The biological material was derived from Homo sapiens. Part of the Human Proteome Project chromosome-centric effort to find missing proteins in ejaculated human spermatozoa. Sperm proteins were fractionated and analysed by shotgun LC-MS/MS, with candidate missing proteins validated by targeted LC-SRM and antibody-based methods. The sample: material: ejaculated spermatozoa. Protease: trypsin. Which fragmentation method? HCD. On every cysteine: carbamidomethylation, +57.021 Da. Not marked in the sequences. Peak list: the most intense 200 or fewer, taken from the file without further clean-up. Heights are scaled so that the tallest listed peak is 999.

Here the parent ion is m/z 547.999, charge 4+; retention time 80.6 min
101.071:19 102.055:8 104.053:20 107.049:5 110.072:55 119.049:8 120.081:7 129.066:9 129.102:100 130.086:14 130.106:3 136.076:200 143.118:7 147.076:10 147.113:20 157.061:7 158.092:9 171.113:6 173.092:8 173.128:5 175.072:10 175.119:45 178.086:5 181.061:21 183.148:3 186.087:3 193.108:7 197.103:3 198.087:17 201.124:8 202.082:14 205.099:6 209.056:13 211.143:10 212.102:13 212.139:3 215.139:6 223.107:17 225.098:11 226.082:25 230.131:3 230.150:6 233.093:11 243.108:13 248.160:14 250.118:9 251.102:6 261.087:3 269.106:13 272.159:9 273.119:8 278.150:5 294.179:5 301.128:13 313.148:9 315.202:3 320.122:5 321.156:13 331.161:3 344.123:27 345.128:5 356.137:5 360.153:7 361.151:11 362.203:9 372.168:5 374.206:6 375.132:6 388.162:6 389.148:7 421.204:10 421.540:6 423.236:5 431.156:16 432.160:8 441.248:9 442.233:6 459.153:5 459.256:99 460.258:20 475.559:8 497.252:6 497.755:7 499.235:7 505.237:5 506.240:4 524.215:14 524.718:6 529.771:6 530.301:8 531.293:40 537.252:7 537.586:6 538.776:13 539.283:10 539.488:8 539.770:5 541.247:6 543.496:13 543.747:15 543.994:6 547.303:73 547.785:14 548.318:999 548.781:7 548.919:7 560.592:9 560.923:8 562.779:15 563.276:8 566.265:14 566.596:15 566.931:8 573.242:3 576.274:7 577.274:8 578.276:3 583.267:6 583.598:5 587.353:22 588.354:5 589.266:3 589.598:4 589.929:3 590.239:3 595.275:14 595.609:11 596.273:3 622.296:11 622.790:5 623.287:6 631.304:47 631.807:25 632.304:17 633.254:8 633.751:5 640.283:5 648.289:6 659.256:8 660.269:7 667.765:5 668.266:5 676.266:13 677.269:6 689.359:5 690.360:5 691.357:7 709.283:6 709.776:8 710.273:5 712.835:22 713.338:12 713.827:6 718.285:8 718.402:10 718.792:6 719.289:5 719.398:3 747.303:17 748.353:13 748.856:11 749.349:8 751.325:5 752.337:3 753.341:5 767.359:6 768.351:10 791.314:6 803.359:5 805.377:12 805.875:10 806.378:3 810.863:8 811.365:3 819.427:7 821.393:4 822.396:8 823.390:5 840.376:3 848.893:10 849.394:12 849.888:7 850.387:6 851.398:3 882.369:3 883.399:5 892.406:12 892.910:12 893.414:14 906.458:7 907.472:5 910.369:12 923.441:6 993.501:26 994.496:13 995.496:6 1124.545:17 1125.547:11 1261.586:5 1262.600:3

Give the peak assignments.
147.113: y(1); 248.160: y(2); 362.203: y(3); 459.256: y(4); 230.131: y(4)++; 587.353: y(5); 294.179: y(5)++; 993.501: y(9); 497.252: y(9)++; 1124.545: y(10); 562.779: y(10)++; 1261.586: y(11); 631.304: y(11)++; 421.204: y(11)+++; 712.835: y(12)++; 475.559: y(12)+++; 748.353: y(13)++; 499.235: y(13)+++; 805.377: y(14)++; 537.252: y(14)+++; 848.893: y(15)++; 566.265: y(15)+++; 892.406: y(16)++; 595.275: y(16)+++; 243.108: b(2); 129.102: y(1)-H2O; 130.086: y(1)-NH3; 230.150: y(2)-H2O; 173.092: y(3)-NH3++; 441.248: y(4)-H2O; 442.233: y(4)-NH3; 622.296: y(11)-H2O++; 622.790: y(11)-NH3++; 840.376: y(15)-NH3++; 883.399: y(16)-H2O++; 225.098: b(2)-H2O; 226.082: b(2)-NH3; 388.162: b(3)-H2O; 389.148: b(3)-NH3; 676.266: b(6)-H2O; 747.303: b(7)-H2O; 910.369: b(8)-H2O; 524.215: b(9)-H2O++; 633.254: b(11)-H2O++; 101.071: a(1); 543.496: precursor-H2O++++; 543.747: precursor-NH3++++; 147.076: internal SS-CO; 157.061: internal SS-H2O; 158.092: internal NA-CO; 175.072: internal SS; 186.087: internal NA; 202.082: internal SN; 212.102: internal PN; 223.107: internal YS-CO; 233.093: internal YS-H2O; 251.102: internal YS; 269.106: internal HM; 273.119: internal SNA; 301.128: internal YH; 313.148: internal PNT; 356.137: internal HMS; 360.153: internal SSNA; 372.168: internal AYH; 104.053: immonium M; 110.072: immonium H; 136.076: immonium Y; 130.106: y(1)-H2O iso1; 421.540: y(11)+++ iso1; 460.258: y(4) iso1; 497.755: y(9)++ iso1; 524.718: b(9)-H2O++ iso1; 537.586: y(14)+++ iso1; 543.994: precursor-NH3++++ iso1; 563.276: y(10)++ iso1; 566.596: y(15)+++ iso1; 566.931: y(15)+++ iso2; 588.354: y(5) iso1; 595.609: y(16)+++ iso1; 623.287: y(11)-NH3++ iso1; 631.807: y(11)++ iso1; 632.304: y(11)++ iso2; 633.751: b(11)-H2O++ iso1; 677.269: b(6)-H2O iso1; 713.338: y(12)++ iso1; 748.856: y(13)++ iso1; 805.875: y(14)++ iso1; 806.378: y(14)++ iso2; 849.394: y(15)++ iso1; 849.888: y(15)++ iso2; 850.387: y(15)++ iso3; 892.910: y(16)++ iso1; 893.414: y(16)++ iso2; 994.496: y(9) iso1; 995.496: y(9) iso2; 1125.547: y(10) iso1; 1262.600: y(11) iso1

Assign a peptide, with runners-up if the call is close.
QNYSSNAYHMSSTMKPNTK
Reliability: firm

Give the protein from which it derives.
Testis-specific gene 10 protein (TSGA10, Q9BZW7), residues 651 to 669.

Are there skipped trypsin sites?
Zero missed sites.

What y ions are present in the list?
y1, y2, y3, y4, y5, y9, y10, y11, y12, y13, y14, y15 and y16.